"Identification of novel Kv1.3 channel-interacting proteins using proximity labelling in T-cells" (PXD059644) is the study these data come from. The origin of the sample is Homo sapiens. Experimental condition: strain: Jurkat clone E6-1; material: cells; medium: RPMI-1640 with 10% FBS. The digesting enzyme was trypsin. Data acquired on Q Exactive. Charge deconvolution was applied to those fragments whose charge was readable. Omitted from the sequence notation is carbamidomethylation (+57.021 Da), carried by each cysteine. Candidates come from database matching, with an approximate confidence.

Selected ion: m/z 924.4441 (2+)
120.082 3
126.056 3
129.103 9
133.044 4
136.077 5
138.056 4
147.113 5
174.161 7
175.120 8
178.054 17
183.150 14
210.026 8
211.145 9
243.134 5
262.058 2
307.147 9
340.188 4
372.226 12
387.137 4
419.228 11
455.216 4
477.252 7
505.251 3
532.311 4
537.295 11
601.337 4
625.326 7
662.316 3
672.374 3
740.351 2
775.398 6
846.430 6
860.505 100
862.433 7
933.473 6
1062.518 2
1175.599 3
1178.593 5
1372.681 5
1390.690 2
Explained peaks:
y1 +K 147.113
y4 +SGQ 419.228
y5 +I 532.311
y7 +QD 775.398
y8 +A 846.430
y11 +GFQ 1178.593
b2 +PL 211.145
b3 +E 340.188
y1-H2O 129.103
a2 183.150
Imm-F 120.082
ID: PLENDTGFQAQDISGQK
Confidence: firm, 98%
Mods: none
Chemical formula: C78H122N22O30
Monoisotopic mass: 1846.8697 Da
Precursor error: +2.1 ppm
Explained intensity: 22%
Bond coverage: 8 of 16
Measured neutral mass: 1846.874 Da
Order taken from the database: P1-L2, N4-T6, G7-Q9, Q11-D12, S14-Q16